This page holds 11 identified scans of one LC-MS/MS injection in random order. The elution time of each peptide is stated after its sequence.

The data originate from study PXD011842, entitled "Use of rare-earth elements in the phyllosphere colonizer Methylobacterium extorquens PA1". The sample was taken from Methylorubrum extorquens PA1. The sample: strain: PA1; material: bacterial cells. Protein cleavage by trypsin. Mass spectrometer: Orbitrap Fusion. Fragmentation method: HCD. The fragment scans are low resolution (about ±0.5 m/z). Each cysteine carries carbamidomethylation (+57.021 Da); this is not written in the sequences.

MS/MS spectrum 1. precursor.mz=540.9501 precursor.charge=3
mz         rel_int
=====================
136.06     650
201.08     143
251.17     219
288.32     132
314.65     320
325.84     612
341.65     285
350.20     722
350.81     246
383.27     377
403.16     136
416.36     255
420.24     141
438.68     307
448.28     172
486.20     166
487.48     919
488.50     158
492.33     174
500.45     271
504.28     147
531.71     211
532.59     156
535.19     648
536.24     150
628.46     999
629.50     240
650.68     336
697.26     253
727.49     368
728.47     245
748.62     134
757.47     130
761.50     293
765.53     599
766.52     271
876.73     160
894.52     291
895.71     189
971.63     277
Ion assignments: [(416.36, "y3"), (487.48, "y4"), (650.68, "y5"), (325.84, "y5^2+"), (765.53, "y6"), (383.27, "y6^2+"), (894.52, "y7"), (697.26, "y11^2+"), (761.50, "y12^2+"), (500.45, "b4"), (628.46, "b5"), (314.65, "b5^2+"), (727.49, "b6"), (971.63, "b8"), (486.20, "b8^2+"), (535.19, "parent-H2O^3+"), (136.06, "immonium Y"), (488.50, "y4 M+1"), (629.50, "b5 M+1"), (766.52, "y6 M+1"), (895.71, "y7 M+1")]
ID: VERDQVEDYALRK 0.99
RT: 29.5 min

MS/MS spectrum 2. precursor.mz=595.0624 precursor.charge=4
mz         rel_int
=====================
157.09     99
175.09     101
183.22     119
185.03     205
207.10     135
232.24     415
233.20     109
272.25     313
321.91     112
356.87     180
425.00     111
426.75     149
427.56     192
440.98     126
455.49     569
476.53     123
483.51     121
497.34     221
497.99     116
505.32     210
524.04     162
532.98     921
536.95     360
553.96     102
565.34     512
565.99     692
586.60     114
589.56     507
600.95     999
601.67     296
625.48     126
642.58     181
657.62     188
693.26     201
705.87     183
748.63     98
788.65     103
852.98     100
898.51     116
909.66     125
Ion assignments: [(175.09, "y1"), (232.24, "y2"), (505.32, "y5"), (642.58, "y6"), (321.91, "y6^2+"), (909.66, "y9"), (455.49, "y9^2+"), (536.95, "y10^2+"), (565.34, "y11^2+"), (600.95, "y12^2+"), (657.62, "y13^2+"), (693.26, "y14^2+"), (440.98, "b8^2+"), (497.34, "b9^2+"), (532.98, "b10^2+"), (589.56, "b11^2+")]
ID: LKSHTSEPLAIAGYGPLHASDGR 0.99
RT: 44.5 min

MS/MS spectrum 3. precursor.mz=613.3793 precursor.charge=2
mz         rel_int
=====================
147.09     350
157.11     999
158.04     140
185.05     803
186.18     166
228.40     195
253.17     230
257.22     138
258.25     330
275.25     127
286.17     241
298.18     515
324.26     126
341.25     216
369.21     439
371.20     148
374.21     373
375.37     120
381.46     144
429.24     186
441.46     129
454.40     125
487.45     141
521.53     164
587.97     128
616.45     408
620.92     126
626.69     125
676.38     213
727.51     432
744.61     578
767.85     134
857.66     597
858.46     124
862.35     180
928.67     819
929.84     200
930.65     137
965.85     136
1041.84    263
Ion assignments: [(147.09, "y1"), (275.25, "y2"), (374.21, "y3"), (487.45, "y4"), (616.45, "y5"), (744.61, "y6"), (857.66, "y7"), (429.24, "y7^2+"), (928.67, "y8"), (1041.84, "y9"), (521.53, "y9^2+"), (185.05, "b2"), (298.18, "b3"), (369.21, "b4"), (257.22, "y2-H2O"), (157.11, "a2"), (341.25, "a4"), (454.40, "a5"), (375.37, "y3 M+1"), (929.84, "y8 M+1")]
ID: ALIALQELVQK 0.99
RT: 76.8 min

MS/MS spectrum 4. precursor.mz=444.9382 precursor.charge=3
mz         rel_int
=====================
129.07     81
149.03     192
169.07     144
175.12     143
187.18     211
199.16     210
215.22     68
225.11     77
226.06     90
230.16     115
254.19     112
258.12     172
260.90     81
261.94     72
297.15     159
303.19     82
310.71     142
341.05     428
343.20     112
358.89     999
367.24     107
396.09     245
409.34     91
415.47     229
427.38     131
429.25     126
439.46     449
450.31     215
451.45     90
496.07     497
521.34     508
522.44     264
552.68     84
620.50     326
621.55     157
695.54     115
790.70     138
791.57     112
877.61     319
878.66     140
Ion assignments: [(175.12, "y1"), (303.19, "y2"), (450.31, "y3"), (521.34, "y4"), (620.50, "y5"), (310.71, "y5^2+"), (367.24, "y6^2+"), (396.09, "y7^2+"), (877.61, "y8"), (439.46, "y8^2+"), (496.07, "y9^2+"), (552.68, "y10^2+"), (129.07, "b2"), (230.16, "b3"), (343.20, "b4"), (451.45, "y3 M+1"), (621.55, "y5 M+1"), (878.66, "y8 M+1")]
ID: AGTLISGLVAFKR 0.99
RT: 64.5 min

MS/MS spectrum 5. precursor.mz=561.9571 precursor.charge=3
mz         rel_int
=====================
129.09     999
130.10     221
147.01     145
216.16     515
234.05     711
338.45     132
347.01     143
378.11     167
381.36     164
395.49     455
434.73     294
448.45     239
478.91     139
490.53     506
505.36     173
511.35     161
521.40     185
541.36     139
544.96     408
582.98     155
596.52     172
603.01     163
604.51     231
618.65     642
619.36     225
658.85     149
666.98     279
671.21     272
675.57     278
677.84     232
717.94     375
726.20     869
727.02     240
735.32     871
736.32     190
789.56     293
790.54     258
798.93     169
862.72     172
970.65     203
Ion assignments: [(147.01, "y1"), (234.05, "y2"), (505.36, "y4"), (604.51, "y5"), (675.57, "y6"), (338.45, "y6^2+"), (789.56, "y7"), (395.49, "y7^2+"), (544.96, "y9^2+"), (735.32, "y12^2+"), (490.53, "y12^3+"), (798.93, "y13^2+"), (216.16, "b2"), (596.52, "b5"), (448.45, "b7^2+"), (726.20, "b12^2+"), (129.09, "y1-H2O")]
ID: SKHQDWLNAVRDSK 0.99
RT: 27.6 min

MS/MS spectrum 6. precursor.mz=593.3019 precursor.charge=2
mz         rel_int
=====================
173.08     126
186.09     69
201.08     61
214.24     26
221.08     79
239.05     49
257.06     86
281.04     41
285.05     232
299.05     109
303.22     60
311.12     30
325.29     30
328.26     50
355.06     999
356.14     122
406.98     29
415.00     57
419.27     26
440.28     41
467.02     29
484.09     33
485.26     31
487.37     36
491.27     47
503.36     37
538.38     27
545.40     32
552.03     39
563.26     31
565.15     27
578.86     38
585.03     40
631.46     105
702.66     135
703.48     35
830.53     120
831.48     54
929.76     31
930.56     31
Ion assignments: [(303.22, "y2"), (503.36, "y4"), (631.46, "y5"), (830.53, "y7"), (257.06, "b3"), (538.38, "b6-NH3"), (328.26, "a4"), (831.48, "y7 M+1")]
ID: AANVQAQAEQR 0.99
RT: 13.0 min

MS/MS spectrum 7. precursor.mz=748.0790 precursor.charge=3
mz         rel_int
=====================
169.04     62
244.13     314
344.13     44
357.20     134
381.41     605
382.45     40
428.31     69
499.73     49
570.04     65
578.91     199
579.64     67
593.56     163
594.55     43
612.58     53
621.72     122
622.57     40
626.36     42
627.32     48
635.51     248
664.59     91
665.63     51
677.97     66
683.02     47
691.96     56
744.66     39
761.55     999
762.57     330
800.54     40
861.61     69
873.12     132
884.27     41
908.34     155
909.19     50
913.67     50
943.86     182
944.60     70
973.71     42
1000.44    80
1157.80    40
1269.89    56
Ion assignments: [(593.56, "y5"), (664.59, "y6"), (761.55, "y7"), (381.41, "y7^2+"), (973.71, "y9"), (908.34, "y17^2+"), (943.86, "y18^2+"), (1000.44, "y19^2+"), (244.13, "b2"), (357.20, "b3"), (578.91, "b11^2+"), (1269.89, "b12"), (635.51, "b12^2+"), (691.96, "b13^2+"), (744.66, "y7-NH3"), (570.04, "b11-H2O^2+"), (683.02, "b13-H2O^2+"), (594.55, "y5 M+1"), (665.63, "y6 M+1"), (762.57, "y7 M+1")]
ID: DQLAAGTRLDDLLVPAFATVR 0.99
RT: 96.8 min

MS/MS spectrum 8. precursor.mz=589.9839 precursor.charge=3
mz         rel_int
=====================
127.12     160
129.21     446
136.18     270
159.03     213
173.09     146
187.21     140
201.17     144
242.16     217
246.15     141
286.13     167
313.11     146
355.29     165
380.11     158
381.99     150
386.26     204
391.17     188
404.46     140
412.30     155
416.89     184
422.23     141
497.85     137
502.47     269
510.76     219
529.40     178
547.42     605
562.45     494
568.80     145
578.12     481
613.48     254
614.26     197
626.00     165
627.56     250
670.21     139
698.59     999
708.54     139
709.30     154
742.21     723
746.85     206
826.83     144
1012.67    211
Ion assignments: [(246.15, "y2"), (627.56, "y5"), (1012.67, "y9"), (578.12, "y11^2+"), (613.48, "y12^2+"), (670.21, "y13^2+"), (698.59, "y14^2+"), (742.21, "y15^2+"), (173.09, "b2"), (286.13, "b3"), (129.21, "y1-H2O"), (355.29, "b4-H2O"), (412.30, "b5-H2O"), (562.45, "b13-H2O^2+")]
ID: GDLSGLAAAGEAKPHFVK 0.99
RT: 46.2 min

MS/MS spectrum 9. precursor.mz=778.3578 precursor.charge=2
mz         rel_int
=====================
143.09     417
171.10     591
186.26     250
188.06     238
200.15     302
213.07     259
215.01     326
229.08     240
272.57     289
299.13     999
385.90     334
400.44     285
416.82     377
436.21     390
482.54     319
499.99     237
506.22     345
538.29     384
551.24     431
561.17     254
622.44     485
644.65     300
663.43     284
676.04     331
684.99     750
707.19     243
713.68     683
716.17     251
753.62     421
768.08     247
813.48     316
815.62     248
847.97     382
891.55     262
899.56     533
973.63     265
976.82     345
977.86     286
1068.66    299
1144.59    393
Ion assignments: [(436.21, "y3"), (551.24, "y4"), (622.44, "y5"), (1144.59, "y9"), (171.10, "b2"), (299.13, "b3"), (143.09, "a2")]
ID: VAQIEMMMADFNR 0.99
RT: 81.1 min

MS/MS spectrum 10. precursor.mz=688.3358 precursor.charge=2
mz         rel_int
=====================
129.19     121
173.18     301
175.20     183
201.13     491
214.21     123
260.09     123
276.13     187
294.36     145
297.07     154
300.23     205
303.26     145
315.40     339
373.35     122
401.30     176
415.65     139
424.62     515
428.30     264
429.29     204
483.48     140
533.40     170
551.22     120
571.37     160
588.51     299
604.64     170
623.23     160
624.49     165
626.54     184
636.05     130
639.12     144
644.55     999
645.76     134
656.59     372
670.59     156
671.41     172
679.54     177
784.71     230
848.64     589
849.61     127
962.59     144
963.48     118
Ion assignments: [(175.20, "y1"), (303.26, "y3"), (533.40, "y5"), (604.64, "y6"), (848.64, "y8"), (424.62, "y8^2+"), (962.59, "y9"), (588.51, "y11^2+"), (201.13, "b2"), (300.23, "b3"), (173.18, "a2"), (679.54, "parent-H2O^2+"), (849.61, "y8 M+1")]
ID: SIVNNPM(+15.99)AETGAR 0.99
RT: 28.7 min

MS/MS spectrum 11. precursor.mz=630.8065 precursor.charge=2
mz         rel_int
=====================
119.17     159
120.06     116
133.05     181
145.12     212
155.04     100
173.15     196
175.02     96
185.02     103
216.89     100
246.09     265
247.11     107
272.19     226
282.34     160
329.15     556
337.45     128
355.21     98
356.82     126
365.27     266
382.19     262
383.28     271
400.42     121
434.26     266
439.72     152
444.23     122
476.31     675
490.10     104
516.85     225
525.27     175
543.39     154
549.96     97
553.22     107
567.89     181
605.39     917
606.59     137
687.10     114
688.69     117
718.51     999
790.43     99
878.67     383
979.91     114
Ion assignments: [(175.02, "y1"), (272.19, "y2"), (329.15, "y3"), (476.31, "y4"), (605.39, "y5"), (718.51, "y6"), (878.67, "y7"), (439.72, "y7^2+"), (282.34, "b3"), (383.28, "b4"), (543.39, "b5"), (365.27, "b4-H2O"), (525.27, "b5-H2O"), (355.21, "a4")]
ID: (-17.03)-QVATCLEFGPR 0.99
RT: 78.7 min